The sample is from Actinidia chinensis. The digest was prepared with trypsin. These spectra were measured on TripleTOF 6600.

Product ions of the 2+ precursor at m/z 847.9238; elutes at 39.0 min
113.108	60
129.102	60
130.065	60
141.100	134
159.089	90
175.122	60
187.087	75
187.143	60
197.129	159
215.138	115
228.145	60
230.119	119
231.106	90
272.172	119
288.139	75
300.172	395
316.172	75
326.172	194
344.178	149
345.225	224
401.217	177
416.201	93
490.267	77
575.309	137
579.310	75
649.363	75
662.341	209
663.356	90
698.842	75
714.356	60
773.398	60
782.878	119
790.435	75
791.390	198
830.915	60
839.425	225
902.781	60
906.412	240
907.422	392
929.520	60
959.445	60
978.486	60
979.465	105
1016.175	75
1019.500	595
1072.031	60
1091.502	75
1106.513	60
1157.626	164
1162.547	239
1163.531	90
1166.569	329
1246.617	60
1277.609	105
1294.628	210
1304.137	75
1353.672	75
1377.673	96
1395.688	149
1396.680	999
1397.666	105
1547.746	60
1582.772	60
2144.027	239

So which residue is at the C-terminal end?
R (arginine).

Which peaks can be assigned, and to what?
175.122: y1 +R
345.225: y3 +GL
575.309: y5 +TE
662.341: y6 +S
791.390: y7 +E
906.412: y8 +D
1019.500: y9 +L
1166.569: y10 +F
1294.628: y11 +Q
1395.688: y12 +T
300.172: b2 +IW
401.217: b3 +T
1277.609: y11-17
1377.673: y12-18
782.878: y13-17^2
272.172: a2
839.425: p-17^2
490.267: TQFL internal
159.089: immonium W

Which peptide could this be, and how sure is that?
IWTQFLDESTEGLR (confidence 0.99)

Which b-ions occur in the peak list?
b2 and b3.

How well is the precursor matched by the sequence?
The calculated m/z comes out at 847.9229, for an error of +1.1 ppm.

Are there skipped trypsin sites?
There are none.

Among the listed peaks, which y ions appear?
y1, y3, y5, y6, y7, y8, y9, y10, y11 and y12.